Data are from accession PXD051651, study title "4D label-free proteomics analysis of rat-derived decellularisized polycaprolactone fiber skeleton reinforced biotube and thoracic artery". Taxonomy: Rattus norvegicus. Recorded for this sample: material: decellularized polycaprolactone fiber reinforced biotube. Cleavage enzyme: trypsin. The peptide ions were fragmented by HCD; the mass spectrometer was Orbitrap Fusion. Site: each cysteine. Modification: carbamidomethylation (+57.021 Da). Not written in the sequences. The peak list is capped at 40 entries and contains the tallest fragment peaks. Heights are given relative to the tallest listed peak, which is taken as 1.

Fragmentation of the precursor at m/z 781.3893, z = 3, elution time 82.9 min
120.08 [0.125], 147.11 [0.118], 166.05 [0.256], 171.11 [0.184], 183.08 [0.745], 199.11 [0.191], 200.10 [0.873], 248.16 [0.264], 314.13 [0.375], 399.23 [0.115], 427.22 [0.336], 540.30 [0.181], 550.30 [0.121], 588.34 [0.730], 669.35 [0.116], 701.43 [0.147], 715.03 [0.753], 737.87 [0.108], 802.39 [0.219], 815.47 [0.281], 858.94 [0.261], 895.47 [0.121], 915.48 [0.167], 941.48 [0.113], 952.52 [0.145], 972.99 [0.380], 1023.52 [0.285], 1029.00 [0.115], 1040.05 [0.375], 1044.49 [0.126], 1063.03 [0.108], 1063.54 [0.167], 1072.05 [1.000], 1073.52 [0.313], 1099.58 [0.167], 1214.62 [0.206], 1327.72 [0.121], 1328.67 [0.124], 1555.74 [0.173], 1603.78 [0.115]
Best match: AQPTDLLEM[+15.9949]LDFHNLPSGVTK (0.90)
Molecular formula: C103H164N26O34S | Calculated mass: 2341.1624 Da | Backbone bonds with an ion: 16 of 20 | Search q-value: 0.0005 | Source protein: Collagen alpha-1(V) chain (Col5a1, Q9JI03) | Species: Rattus norvegicus | Residues whose order the peaks leave open: A1-Q2, P16-V19
Annotated peaks: imm F (120.08), y(1) (147.11), int PT-CO (171.11), b(2)-NH3 (183.08), int PT (199.11), b(2) (200.10), y(2) (248.16), int PTD (314.13), y(8)-H2O²⁺ (399.23), int PTDL (427.22), int PTDLL (540.30), y(10)²⁺ (550.30), y(6) (588.34), y(7) (701.43), y(19)³⁺ (715.03), y(13)²⁺ (737.87), y(14)²⁺ (802.39), y(8) (815.47), y(15)²⁺ (858.94), y(16)²⁺ (915.48), y(9) (952.52), y(17)²⁺ (972.99), y(18)²⁺ (1023.52), y(19)-CH4SO²⁺ (1040.05), y(19)-H2O²⁺ (1063.03), y(19)-NH3²⁺ (1063.54), y(19)²⁺ (1072.05), y(10) (1099.58), y(11) (1214.62), y(12) (1327.72), y(14) (1603.78)